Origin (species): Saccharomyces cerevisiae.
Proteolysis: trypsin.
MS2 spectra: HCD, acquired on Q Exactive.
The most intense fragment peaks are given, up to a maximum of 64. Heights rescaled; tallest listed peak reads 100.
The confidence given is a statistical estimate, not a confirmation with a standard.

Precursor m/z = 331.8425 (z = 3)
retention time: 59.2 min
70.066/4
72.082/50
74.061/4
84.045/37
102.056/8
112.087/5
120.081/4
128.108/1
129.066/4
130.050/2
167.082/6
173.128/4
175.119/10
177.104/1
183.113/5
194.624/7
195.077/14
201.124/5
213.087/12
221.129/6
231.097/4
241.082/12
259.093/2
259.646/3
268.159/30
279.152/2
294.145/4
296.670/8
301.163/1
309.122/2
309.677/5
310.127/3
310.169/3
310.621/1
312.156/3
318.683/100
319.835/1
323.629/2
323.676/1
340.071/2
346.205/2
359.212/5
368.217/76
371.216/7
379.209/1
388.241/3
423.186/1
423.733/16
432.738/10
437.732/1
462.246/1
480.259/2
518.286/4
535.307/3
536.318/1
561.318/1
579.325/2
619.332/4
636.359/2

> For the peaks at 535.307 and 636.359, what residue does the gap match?
A difference of 101.052 is observed; it matches threonine (T), residue mass 101.048.

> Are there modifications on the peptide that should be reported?
Modifications to report: none.

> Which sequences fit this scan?
EEVTFGRR (confidence 0.99)

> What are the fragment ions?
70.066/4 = ?
72.082/50 = immonium V
74.061/4 = immonium T
84.045/37 = immonium E-H2O
102.056/8 = a1
112.087/5 = immonium R-NH3
120.081/4 = immonium F
128.108/1 = ?
129.066/4 = ?
130.050/2 = ?
167.082/6 = ?
173.128/4 = internal VT-CO
175.119/10 = y1
177.104/1 = ?
183.113/5 = internal VT-H2O
194.624/7 = y3++
195.077/14 = ?
201.124/5 = internal VT
213.087/12 = ?
221.129/6 = ?
231.097/4 = a2
241.082/12 = b2-H2O
259.093/2 = b2
259.646/3 = y4-NH3++
268.159/30 = y4++
279.152/2 = ?
294.145/4 = ?
296.670/8 = ?
301.163/1 = ?
309.122/2 = ?
309.677/5 = y5-H2O++
310.127/3 = ?
310.169/3 = y5-NH3++
310.621/1 = ?
312.156/3 = ?
318.683/100 = y5++
319.835/1 = ?
323.629/2 = ?
323.676/1 = ?
340.071/2 = ?
346.205/2 = ?
359.212/5 = y6-H2O++
368.217/76 = y6++
371.216/7 = y3-NH3
379.209/1 = ?
388.241/3 = y3
423.186/1 = ?
423.733/16 = y7-H2O++
432.738/10 = y7++
437.732/1 = ?
462.246/1 = internal TFGR
480.259/2 = ?
518.286/4 = y4-NH3
535.307/3 = y4
536.318/1 = ?
561.318/1 = ?
579.325/2 = ?
619.332/4 = y5-NH3
636.359/2 = y5

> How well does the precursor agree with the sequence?
Expected m/z 331.8419; deviation +1.7 ppm.

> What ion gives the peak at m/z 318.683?
That peak, m/z 318.683, is y5++: the last 5 residues (TFGRR), charge 2+.

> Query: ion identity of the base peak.
m/z 318.683 is identified as y5++, representing the last 5 residues (TFGRR), charge 2+.

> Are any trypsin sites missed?
1 missed, following R7.